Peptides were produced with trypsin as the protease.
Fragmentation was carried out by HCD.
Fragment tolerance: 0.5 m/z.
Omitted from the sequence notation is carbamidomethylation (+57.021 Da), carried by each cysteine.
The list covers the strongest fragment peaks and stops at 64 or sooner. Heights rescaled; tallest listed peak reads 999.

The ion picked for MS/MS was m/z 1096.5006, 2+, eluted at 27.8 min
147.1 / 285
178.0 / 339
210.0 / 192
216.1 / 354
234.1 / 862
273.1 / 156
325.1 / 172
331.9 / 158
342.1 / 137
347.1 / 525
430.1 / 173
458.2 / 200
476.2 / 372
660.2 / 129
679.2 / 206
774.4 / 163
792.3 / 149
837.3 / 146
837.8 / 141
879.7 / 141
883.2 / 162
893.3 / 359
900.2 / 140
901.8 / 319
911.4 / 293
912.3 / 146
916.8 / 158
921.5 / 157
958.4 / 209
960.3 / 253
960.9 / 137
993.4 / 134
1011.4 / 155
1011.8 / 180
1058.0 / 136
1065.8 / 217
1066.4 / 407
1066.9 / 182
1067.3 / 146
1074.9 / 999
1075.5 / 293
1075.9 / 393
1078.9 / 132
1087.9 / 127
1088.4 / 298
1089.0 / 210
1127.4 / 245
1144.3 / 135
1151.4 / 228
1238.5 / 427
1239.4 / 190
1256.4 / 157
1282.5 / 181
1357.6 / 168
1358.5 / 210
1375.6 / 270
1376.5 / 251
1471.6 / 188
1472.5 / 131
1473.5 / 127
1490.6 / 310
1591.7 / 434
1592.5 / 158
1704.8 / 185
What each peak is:
234.1	y2+
347.1	y3+
1591.7	y14+
1238.5	y11+
476.2	y4+
893.3	y8+
216.1	y2-H2O+
1490.6	y13+
147.1	y1+
1375.6	y12+
960.3	y17++
1376.5	y12+ iso1
1151.4	y10+
1358.5	y12-NH3+
679.2	y12-H2O++
458.2	y4-H2O+
1239.4	y11+ iso1
1704.8	y15+
1282.5	b11-NH3+
1357.6	y12-H2O+
774.4	y7-H2O+
916.8	y16++
273.1	b2+
1011.4	y18++
792.3	y7+
342.1	b3-H2O+
660.2	y6-H2O+
Peptide call: [Carbamyl]-KTSQLTDHSEETNSDELSK
ID confidence: 0.80
Neutral mass: 2190.987 Da